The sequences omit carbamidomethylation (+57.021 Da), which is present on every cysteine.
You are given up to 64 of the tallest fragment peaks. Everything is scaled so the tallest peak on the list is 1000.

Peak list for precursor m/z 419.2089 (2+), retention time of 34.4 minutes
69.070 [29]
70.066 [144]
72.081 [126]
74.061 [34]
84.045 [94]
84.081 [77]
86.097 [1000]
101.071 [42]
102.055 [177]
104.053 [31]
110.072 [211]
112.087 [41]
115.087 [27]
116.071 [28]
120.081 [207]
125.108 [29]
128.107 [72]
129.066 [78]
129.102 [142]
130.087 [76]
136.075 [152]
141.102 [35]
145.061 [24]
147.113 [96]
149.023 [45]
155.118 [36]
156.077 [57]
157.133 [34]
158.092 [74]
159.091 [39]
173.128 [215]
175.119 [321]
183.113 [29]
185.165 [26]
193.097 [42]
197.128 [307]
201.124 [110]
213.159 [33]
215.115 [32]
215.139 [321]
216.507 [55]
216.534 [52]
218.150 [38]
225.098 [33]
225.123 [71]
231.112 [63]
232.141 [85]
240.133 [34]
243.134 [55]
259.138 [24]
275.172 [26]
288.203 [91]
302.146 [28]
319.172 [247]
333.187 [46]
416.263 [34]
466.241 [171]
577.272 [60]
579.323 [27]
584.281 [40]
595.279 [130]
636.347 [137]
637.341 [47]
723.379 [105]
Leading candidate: EIEFSGR
Estimated confidence: confident, 99%
Modifications: none
Calculated mass: 836.4028 Da
Share of listed intensity explained: 49%
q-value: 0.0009
Residues the ladder does not order: E1-I2
Assigned peaks: y1 +R (175.119) | y2 +G (232.141) | y3 +S (319.172) | y4 +F (466.241) | y5 +E (595.279) | b2 +EI (243.134) | y1-NH3 (158.092) | y2-NH3 (215.115) | y3-NH3 (302.146) | y5-H2O (577.272) | b2-H2O (225.123) | a1 (102.055) | a2 (215.139) | internal SG (145.061) | imm. E-H2O (84.045) | imm. L/I (86.097) | imm. R-NH3 (112.087) | imm. F (120.081)
Likely also present: LSGYQLR/2 at m/z 418.73, with b2 (201.124) | y2 (288.203) | y3 (416.263) | y4 (579.323) | y5 (636.347) | y6 (723.379)

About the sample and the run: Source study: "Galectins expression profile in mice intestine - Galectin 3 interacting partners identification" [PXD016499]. Taxon: Mus musculus. Conditions of this sample: strain: C57BL/6; material: jejunum enterocytes. Digestion: trypsin. The fragments were produced by HCD.